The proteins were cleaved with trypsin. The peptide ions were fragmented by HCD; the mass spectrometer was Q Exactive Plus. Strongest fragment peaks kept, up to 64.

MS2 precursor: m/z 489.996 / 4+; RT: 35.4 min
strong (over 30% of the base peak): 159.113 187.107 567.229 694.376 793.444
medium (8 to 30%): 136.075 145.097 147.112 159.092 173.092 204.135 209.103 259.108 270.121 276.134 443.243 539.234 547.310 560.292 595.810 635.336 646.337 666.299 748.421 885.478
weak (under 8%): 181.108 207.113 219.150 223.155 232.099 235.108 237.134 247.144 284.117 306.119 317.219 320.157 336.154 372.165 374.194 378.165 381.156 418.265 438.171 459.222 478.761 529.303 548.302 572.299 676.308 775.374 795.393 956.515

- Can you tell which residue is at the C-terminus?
  K (lysine).

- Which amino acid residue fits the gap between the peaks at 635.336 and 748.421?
  The gap equals 113.085 and corresponds to leucine or isoleucine (L/I), which has a residue mass of 113.084.

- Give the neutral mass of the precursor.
  Result 1955.955 Da; calc: (m/z − 1.00728) × 4.

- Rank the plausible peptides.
  HADGWVTAYAHLSSTNVK (near certain, 99%)

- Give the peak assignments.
  * 136.075 = Y immonium
* 147.112 = y1
* 159.092 = W immonium
* 181.108 = a2
* 209.103 = b2
* 284.117 = b5 2+
* 306.119 = b3-H2O
* 336.154 = internal TAY
* 372.165 = internal YAH
* 443.243 = y8 2+
* 478.761 = y9 2+
* 539.234 = a5
* 548.302 = y5
* 560.292 = y10 2+
* 567.229 = b5
* 595.810 = y11 2+
* 635.336 = y6
* 646.337 = y12 2+
* 666.299 = b6
* 748.421 = y7
* 885.478 = y8
* 956.515 = y9
Probable co-eluting peptide: SVVFETLGK, charge 2, m/z 490.28; its peaks: b2 187.107, y2 204.135, y3 317.219, y4 418.265, y5 547.310, y6 694.376, y7 793.444